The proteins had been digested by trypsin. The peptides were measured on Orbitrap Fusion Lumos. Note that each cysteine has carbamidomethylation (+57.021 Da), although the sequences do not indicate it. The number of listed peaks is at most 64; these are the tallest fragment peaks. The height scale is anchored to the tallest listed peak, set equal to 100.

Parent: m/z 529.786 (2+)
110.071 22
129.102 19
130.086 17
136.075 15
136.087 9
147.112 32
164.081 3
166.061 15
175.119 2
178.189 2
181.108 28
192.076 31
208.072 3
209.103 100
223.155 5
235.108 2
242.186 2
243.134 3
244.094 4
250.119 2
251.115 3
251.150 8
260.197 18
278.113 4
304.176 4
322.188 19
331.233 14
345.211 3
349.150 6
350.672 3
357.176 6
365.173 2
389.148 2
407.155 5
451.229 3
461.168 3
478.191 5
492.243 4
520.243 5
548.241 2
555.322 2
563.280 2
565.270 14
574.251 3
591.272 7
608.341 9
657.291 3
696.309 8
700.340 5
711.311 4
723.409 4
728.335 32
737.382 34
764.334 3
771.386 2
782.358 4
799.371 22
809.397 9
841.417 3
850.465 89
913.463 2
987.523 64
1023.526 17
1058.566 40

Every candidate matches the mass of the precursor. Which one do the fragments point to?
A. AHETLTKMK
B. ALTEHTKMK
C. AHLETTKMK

Option: C; peptide: AHLETTKMK. b and y ions matched: 4 for A, 2 for B and 8 for C.

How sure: 95%
Peaks accounted for: 147.112 [y1] | 608.341 [y5] | 737.382 [y6] | 850.465 [y7] | 987.523 [y8] | 209.103 [b2] | 322.188 [b3] | 451.229 [b4] | 129.102 [y1-18] | 130.086 [y1-17] | 304.176 [b3-18] | 181.108 [a2] | 1058.566 [precursor] | 223.155 [internal HL-28] | 243.134 [internal LE] | 251.150 [internal HL] | 110.071 [H immonium]